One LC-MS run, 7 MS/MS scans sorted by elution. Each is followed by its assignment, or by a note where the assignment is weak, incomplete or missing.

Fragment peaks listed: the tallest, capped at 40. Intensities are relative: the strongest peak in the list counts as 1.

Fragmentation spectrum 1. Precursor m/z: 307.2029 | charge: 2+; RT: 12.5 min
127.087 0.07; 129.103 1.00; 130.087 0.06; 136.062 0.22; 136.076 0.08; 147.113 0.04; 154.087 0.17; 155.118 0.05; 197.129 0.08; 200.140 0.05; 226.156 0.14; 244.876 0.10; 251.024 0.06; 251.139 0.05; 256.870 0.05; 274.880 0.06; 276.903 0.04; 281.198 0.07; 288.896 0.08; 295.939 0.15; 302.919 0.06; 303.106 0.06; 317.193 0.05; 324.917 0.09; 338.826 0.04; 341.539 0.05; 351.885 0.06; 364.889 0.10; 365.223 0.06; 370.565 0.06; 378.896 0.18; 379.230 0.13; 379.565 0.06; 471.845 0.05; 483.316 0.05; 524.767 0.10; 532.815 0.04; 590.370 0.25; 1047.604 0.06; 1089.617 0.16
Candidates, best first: unknown

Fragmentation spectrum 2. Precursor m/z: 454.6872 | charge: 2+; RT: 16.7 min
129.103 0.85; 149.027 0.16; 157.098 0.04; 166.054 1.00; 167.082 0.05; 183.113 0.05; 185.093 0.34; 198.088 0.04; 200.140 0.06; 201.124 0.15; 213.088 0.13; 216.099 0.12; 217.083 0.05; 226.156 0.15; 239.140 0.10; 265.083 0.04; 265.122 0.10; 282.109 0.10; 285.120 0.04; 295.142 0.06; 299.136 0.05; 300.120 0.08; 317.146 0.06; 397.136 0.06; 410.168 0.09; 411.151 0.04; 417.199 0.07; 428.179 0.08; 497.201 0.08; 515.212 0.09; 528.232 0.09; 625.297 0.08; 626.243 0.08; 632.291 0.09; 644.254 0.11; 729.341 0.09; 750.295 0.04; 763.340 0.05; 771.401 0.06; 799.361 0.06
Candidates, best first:
  DPSQSEVM(+15.99) - fairly confident, 95%
Elemental formula: C35H57N9O17S
Explained intensity: 58%
Bond coverage: 6 of 7
Organism: Homo sapiens
Identified fragments: y1 +M(+15.99) at 166.054; y2 +V at 265.122; b2 +DP at 213.088; b3 +S at 300.120; b4 +Q at 428.179; b5 +S at 515.212; b6 +E at 644.254; y2-CH4SO at 201.124; y4-CH4SO at 417.199; y6-CH4SO at 632.291; y7-CH4SO at 729.341; b3-H2O at 282.109; b4-H2O at 410.168; b4-NH3 at 411.151; b5-H2O at 497.201; b6-H2O at 626.243; a2 at 185.093; int(SQ-H2O) at 198.088; int(SQ) at 216.099; int(SE) at 217.083

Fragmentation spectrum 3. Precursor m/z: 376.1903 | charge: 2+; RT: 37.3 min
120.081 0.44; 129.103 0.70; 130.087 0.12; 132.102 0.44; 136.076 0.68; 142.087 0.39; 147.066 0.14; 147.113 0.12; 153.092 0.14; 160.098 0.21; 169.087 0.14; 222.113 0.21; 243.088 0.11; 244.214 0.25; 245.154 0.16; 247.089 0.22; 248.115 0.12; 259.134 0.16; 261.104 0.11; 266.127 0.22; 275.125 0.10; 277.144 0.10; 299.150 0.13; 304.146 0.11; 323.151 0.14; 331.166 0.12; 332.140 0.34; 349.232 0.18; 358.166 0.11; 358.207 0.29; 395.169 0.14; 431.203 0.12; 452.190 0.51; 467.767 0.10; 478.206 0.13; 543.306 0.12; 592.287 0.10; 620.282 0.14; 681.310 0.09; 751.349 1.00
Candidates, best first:
  GAHEGPAL - fairly confident, 85%
Elemental formula: C32H50N10O11
Explained intensity: 20%
Bond coverage: 5 of 7
Organism: Homo sapiens
Identified fragments: y1 +L at 132.102; b3 +GAH at 266.127; b4 +E at 395.169; b5 +G at 452.190; b6²⁺ +P at 275.125; b7 +A at 620.282; b3-H2O at 248.115; a7 at 592.287

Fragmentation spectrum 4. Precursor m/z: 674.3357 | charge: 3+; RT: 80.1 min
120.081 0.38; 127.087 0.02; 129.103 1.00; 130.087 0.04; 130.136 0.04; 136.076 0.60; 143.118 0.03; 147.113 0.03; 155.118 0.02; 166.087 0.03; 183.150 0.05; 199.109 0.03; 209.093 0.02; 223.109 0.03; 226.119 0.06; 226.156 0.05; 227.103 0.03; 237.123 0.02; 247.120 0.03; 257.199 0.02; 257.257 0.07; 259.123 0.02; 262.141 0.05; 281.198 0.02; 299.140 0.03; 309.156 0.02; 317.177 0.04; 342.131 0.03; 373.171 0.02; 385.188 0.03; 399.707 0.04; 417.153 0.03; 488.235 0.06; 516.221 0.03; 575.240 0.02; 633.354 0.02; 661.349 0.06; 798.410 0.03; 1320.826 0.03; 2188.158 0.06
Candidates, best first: unidentified

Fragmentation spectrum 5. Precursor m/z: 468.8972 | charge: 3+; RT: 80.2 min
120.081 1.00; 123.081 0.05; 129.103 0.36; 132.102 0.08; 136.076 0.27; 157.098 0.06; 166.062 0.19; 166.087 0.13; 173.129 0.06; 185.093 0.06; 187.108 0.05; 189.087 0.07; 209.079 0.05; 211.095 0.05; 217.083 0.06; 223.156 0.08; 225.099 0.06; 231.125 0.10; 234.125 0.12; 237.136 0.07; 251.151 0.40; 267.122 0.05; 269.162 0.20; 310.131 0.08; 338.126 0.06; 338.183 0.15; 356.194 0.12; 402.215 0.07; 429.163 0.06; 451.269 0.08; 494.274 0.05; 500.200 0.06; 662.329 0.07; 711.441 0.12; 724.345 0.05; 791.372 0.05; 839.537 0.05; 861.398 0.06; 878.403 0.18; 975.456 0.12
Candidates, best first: unidentified

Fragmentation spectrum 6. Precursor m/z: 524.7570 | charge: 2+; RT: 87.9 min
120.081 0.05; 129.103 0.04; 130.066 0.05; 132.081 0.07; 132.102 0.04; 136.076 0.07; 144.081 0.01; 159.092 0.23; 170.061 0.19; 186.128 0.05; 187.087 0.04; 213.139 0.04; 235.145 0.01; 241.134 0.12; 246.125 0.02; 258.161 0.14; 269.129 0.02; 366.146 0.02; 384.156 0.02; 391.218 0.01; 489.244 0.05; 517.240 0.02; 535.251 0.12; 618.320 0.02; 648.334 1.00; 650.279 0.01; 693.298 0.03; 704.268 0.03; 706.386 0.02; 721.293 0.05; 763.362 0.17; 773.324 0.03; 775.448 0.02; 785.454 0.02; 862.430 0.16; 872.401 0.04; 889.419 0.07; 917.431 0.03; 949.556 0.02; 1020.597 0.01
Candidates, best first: unidentified

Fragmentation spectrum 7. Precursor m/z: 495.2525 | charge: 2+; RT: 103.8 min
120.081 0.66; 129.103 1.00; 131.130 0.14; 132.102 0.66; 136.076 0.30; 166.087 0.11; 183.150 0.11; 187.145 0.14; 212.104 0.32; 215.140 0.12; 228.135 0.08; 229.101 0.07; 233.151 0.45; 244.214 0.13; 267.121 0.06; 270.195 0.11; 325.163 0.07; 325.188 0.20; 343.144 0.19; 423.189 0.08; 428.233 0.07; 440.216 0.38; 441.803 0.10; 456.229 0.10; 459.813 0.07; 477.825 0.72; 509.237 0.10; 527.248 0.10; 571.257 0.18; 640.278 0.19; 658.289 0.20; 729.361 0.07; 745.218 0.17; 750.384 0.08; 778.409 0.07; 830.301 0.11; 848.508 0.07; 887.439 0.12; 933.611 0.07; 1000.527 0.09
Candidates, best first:
  MPNLDSVTL - confident, 99%
Elemental formula: C42H72N10O15S
Explained intensity: 36%
Bond coverage: 7 of 8
Organism: Homo sapiens
Identified fragments: y1 +L at 132.102; y2 +T at 233.151; b2 +MP at 229.101; b3 +N at 343.144; b4 +L at 456.229; b5 +D at 571.257; b6 +S at 658.289; y2-H2O at 215.140; b6-H2O at 640.278; a4 at 428.233; int(PNL) at 325.188; int(PNLD) at 440.216; int(PNLDS) at 527.248

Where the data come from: This sample is of Homo sapiens origin. The sample: material: lung tumor tissue; clinical group: non-small cell lung carcinoma; extract: MHC class I immunoprecipitation (W6/32), eluted peptides. No enzymatic digestion preceded the measurement of these peptides. Instrument: orbitrap.